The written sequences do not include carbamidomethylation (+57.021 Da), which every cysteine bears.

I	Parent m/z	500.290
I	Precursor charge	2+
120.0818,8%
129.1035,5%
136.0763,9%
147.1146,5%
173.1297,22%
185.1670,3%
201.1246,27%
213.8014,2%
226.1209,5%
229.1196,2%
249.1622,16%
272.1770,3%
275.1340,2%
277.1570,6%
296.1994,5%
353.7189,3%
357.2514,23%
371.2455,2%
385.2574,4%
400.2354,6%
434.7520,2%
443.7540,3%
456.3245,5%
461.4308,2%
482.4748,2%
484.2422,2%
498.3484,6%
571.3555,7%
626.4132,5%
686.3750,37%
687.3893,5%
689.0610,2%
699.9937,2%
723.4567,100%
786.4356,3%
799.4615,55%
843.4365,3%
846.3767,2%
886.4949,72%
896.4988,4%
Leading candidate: LSIDDVPLK
Match confidence: near certain
Other candidates: nothing close
Intensity explained: 58%; Bond coverage: 7 of 8; Observed mass: 998.565 Da; Residues the ladder does not order: P7-L8
Labelled peaks: 129.1035 -> y1-H2O+; 147.1146 -> y1+; 173.1297 -> a2+; 201.1246 -> b2+; 229.1196 -> int. ID; 296.1994 -> b3-H2O+; 357.2514 -> y3+; 400.2354 -> y7++; 434.7520 -> y8-H2O++; 443.7540 -> y8++; 456.3245 -> y4+; 571.3555 -> y5+; 686.3750 -> y6+; 799.4615 -> y7+; 886.4949 -> y8+

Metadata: The sample is from Diplonema papillatum. Nitrogen cavitation lysis, sucrose gradient separation of cytosol and mitochondria; urea lysis, reduction, alkylation, trypsin digestion, C18 microtip cleanup; nanoLC C18 2 h gradient, Orbitrap Elite DDA Top15 HCD, label-free. Experimental condition: strain: ATCC 50162; material: cells; medium: ocean salt medium with 1% horse serum and 0.04% yeast extract; time: late exponential phase. Peptides were generated by digestion with trypsin. The instrument was LTQ Orbitrap Elite. Fragments with a clear isotope pattern were recalculated as singly charged ions.